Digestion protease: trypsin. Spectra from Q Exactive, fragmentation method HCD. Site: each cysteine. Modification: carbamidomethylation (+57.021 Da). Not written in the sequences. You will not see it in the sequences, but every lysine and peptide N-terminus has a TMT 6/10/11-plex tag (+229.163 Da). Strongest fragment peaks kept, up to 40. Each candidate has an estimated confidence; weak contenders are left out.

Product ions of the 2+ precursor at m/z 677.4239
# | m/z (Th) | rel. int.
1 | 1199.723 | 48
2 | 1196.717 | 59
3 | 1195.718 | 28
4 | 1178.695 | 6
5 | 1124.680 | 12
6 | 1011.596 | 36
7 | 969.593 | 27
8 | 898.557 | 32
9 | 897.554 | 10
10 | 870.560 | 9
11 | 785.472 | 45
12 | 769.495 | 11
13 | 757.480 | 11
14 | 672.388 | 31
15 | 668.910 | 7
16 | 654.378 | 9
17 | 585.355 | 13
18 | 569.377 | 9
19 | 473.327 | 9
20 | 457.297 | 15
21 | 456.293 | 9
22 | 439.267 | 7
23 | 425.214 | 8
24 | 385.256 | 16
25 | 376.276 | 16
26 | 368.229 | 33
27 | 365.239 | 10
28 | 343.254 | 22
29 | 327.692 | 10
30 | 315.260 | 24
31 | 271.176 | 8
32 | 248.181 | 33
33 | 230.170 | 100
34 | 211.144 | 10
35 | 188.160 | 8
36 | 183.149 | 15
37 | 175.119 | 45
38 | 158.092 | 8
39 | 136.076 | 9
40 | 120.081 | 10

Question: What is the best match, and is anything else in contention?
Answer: INQSLLAPLR (99%)

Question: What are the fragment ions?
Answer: 175.119 y1 +R; 385.256 y3 +PL; 456.293 y4 +A; 569.377 y5 +L; 769.495 y7 +SL; 897.554 y8 +Q; 1011.596 y9 +N; 343.254 b1 +I; 457.297 b2 +N; 585.355 b3 +Q; 672.388 b4 +S; 785.472 b5 +L; 898.557 b6 +L; 969.593 b7 +A; 158.092 y1-NH3; 271.176 y2-NH3; 368.229 y3-NH3; 439.267 y4-NH3; 654.378 b4-H2O; 315.260 a1; 757.480 a5; 870.560 a6; 668.910 precursor-NH3²⁺; 183.149 internal-PL-CO; 211.144 internal-PL; 230.170 intact tag

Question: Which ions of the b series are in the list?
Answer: b1, b2, b3, b4, b5, b6 and b7.

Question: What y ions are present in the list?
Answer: y1, y3, y4, y5, y7, y8 and y9.

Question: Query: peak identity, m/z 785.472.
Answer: Assignment for m/z 785.472: b5, i.e. the first 5 residues (INQSL), charge 1+.

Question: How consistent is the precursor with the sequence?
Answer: The computed m/z is 677.4244; the error is therefore -0.8 ppm.